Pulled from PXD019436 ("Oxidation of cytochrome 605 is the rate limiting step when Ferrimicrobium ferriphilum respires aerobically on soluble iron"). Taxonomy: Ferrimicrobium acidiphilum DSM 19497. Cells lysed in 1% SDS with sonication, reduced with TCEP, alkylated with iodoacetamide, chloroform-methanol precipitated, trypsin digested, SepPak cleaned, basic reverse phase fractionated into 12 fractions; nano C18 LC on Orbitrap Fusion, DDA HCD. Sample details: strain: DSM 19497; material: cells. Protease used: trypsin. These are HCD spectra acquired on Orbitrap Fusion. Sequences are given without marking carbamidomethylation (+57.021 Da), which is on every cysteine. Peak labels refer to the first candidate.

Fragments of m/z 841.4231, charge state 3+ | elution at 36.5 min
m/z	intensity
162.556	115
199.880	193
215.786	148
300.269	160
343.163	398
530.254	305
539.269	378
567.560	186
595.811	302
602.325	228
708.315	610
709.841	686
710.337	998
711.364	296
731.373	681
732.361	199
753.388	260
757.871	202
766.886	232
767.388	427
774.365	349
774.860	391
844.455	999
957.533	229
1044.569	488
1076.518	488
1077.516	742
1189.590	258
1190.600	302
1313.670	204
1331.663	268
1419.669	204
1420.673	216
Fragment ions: y_6 at 602.325 | y_7 at 731.373 | b_15-18^2 at 774.365 | b_15-17^2 at 774.860 | y_8 at 844.455 | y_9 at 957.533 | y_10 at 1044.569 | b_13 at 1331.663
Likeliest peptide: ELVGAHPQLGEEAM(+15.99)SLIEADAAVR (prob. 0.90)
Chemical formula: C107H176N30O38S | Monoisotopic mass: 2521.2483 Da | Mass error: -0.3 ppm | Matched intensity: 30% | Bond coverage: 6 of 23 | Observed mass: 2521.247 Da | Residues whose order the peaks leave open: E1-A13, A19-R24